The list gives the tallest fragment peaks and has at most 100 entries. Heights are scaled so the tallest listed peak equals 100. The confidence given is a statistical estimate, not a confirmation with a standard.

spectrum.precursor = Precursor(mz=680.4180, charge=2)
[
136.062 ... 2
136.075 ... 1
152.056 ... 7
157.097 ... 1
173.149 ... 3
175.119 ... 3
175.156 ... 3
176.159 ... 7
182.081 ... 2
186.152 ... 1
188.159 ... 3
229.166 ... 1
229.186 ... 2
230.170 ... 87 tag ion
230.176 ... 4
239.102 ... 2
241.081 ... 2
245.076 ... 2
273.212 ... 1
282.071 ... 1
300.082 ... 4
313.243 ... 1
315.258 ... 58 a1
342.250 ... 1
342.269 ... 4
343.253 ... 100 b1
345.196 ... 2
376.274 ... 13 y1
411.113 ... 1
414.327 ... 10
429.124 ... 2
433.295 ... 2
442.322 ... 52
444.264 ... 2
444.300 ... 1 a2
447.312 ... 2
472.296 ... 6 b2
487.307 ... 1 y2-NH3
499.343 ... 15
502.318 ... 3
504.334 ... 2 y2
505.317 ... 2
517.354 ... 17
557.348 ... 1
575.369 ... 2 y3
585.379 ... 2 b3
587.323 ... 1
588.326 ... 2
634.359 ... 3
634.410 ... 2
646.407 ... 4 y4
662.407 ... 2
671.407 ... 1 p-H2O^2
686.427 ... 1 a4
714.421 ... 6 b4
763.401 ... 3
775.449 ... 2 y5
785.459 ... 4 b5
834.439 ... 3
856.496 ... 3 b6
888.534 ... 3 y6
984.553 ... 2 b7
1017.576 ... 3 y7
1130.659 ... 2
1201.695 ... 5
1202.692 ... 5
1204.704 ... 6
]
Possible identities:
#1 [+229.1629]-LELEAAQK[+229.1629] - 99%
Mods: a TMT 6/10/11-plex tag on the N-terminus and a TMT 6/10/11-plex tag on K8; Molecular formula: C55[13C]8H108N12[15N]2O18; Theoretical neutral mass: 1358.8175 Da; Precursor mass error: +2.9 ppm; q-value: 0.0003; Protein match: Importin subunit beta-1 (KPNB1, Q14974); Location: 16-23; Protein's organism: Homo sapiens; Measured neutral mass: 1358.821 Da; Stretches of unproven order: none

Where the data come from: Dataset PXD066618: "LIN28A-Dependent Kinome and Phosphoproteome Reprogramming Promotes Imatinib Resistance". Source organism: Homo sapiens. The study compares the proteome and phosphoproteome of the K562 chronic myeloid leukemia cell line with an imatinib-resistant derivative (ImR), cultured with or without imatinib, to find mediators of tyrosine kinase inhibitor resistance. Further TMT plexes compare ImR cells with LIN28A shRNA knockdown against scrambled control, and K562 cells overexpressing LIN28A against empty vector. Each run is a high-pH fraction of one multiplexed TMT-11plex pool, so conditions are mixed within each run. Experimental condition: material: cells; medium: IMDM with GlutaMAX and 10% fetal bovine serum; extract: pSer/pThr phosphopeptides (Ti4+-IMAC). Enzymatic digestion was performed using trypsin. MS2 spectra: HCD, acquired on Q Exactive Plus.